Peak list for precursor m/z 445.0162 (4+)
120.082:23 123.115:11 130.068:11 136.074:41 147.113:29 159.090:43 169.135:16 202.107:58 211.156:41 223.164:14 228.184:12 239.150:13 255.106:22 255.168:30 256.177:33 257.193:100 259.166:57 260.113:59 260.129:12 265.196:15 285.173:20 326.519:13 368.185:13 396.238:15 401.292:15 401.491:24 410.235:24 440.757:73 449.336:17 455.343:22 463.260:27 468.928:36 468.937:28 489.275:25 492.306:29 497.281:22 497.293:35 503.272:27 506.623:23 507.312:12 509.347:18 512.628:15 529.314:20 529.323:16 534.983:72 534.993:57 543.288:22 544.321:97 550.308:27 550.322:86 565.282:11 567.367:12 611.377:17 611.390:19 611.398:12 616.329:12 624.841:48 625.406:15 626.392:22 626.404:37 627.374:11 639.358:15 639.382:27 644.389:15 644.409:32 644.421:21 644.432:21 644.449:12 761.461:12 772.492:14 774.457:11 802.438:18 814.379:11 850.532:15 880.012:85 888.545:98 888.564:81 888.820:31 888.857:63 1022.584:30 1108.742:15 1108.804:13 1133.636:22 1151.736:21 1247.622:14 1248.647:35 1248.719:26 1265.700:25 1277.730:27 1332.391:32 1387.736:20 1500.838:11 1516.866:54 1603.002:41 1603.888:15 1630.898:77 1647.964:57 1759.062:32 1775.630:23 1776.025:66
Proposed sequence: RVPRFYWKDRLLK (confidence 99%)
Modifications: none
Precursor error: +2.6 ppm
Intensity explained: 28%
Cleavages seen: 9 of 12
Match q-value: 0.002
Neutral mass: 1776.036 Da
Order taken from the database: R1-V2, P3-R4, F5-Y6
Labelled peaks: 120.08 Imm-F | 136.07 Imm-Y | 147.11 y1 | 159.09 Imm-W | 228.18 a2 | 239.15 b2-NH3 | 255.17 b4²⁺ | 256.18 b2 | 265.20 y4²⁺ | 410.24 b6²⁺ | 440.76 prec-NH3⁴⁺ | 468.93 b10³⁺ | 492.31 b4-NH3 | 503.27 b7²⁺ | 506.62 b11³⁺ | 544.32 b12³⁺ | 616.33 b9-NH3²⁺ | 624.84 b9²⁺ | 626.40 y5-H2O | 627.37 y5-NH3 | 639.38 b5-NH3 | 644.41 y5 | 772.49 y6 | 802.44 b6-NH3 | 1133.64 b8 | 1248.65 b9 | 1387.74 b10-NH3 | 1500.84 b11-NH3 | 1603.89 y12-NH3

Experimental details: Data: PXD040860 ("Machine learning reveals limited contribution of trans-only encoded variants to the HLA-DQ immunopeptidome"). The sample under study is from Homo sapiens. Sample conditions: run type: fraction series; strain: IHW09004; material: HLA-homozygous B lymphoblastoid cells; medium: RPMI with 15% fetal bovine serum and sodium pyruvate; extract: HLA-DQ-bound peptides (SPVL3 antibody affinity eluate); fraction: RP-HPLC fraction 21. The peptides were not produced by a protease digestion step. Data were collected on TripleTOF 5600.